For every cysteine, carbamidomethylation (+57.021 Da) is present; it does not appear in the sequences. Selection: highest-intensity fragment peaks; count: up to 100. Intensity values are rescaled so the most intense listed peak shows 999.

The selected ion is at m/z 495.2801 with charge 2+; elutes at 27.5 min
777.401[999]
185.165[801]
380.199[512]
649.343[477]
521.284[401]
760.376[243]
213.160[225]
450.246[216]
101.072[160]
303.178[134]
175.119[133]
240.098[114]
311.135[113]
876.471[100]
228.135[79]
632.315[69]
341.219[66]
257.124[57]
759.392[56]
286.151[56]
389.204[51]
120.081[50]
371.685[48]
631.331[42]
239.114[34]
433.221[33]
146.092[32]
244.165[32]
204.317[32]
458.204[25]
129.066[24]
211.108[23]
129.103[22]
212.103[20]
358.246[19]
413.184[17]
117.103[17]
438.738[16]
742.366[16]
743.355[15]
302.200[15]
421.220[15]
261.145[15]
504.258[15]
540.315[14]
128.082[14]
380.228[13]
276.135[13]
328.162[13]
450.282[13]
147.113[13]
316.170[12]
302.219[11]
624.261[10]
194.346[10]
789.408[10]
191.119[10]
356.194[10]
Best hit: LVQQAFQR, 99%
Formula: C44H72N14O12; Mass error: +0.2 ppm; Matched intensity: 77%; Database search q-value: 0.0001; Protein: AT-rich interactive domain-containing protein 3B (ARID3B, Q8IVW6); Residues: 448-455; Precursor neutral mass: 988.546 Da; Stretches of unproven order: none
Fragment matches:
101.072,imm(Q)
120.081,imm(F)
175.119,y1
185.165,a2
213.160,b2
228.135,int(VQ)
257.124,int(QQ)
261.145,y4++
276.135,int(FQ)
286.151,y2-NH3
303.178,y2
328.162,int(QQA)
341.219,b3
356.194,int(VQQ)
389.204,y6++
433.221,y3-NH3
438.738,y7++
450.246,y3
504.258,y4-NH3
521.284,y4
540.315,b5
632.315,y5-NH3
649.343,y5
760.376,y6-NH3
777.401,y6
876.471,y7

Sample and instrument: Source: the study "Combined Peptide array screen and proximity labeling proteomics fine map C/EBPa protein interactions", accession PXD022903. The sample is from Homo sapiens. Sample details: strain: NB4; material: cells; extract: neutravidin pulldown of biotinylated proteins; method: BioID, label-free DDA, Q Exactive HF-X. The digestion used trypsin. Ions fragmented via HCD.